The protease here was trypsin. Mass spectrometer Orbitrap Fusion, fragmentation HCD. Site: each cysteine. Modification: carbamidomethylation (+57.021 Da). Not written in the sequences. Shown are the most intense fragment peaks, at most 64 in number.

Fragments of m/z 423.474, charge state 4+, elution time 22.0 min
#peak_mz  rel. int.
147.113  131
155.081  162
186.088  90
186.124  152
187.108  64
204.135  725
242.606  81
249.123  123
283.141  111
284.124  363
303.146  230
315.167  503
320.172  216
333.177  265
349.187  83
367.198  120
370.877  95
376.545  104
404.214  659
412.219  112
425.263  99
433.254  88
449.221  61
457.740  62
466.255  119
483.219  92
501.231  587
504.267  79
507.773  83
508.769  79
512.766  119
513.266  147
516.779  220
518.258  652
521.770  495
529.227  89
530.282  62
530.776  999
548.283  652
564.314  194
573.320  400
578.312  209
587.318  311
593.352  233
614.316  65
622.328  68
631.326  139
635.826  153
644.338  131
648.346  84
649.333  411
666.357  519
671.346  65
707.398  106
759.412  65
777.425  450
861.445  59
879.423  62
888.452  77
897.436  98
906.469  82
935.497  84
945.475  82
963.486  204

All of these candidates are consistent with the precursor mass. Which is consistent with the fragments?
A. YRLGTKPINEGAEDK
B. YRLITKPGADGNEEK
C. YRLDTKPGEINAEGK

The peptide is YRLDTKPGEINAEGK (C).

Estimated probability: 0.99
Peaks accounted for:
147.113 y1
155.081 internal PG
186.088 internal NA
186.124 y2-H2O
187.108 y2-NH3
204.135 y2
284.124 internal PGE
303.146 b2-NH3
315.167 y3-H2O
320.172 b2
333.177 y3
404.214 y4
412.219 internal KPGE
433.254 b3
449.221 y9-NH3^2
466.255 b8^2
501.231 y5-NH3
513.266 y10-NH3^2
518.258 y5
530.776 b9^2
548.283 b4
578.312 b10-H2O^2
587.318 b10^2
614.316 y6-NH3
631.326 b5-H2O
635.826 b11-NH3^2
644.338 b11^2
649.333 b5
671.346 b12-NH3^2
759.412 b6-H2O
777.425 b6
897.436 y9-NH3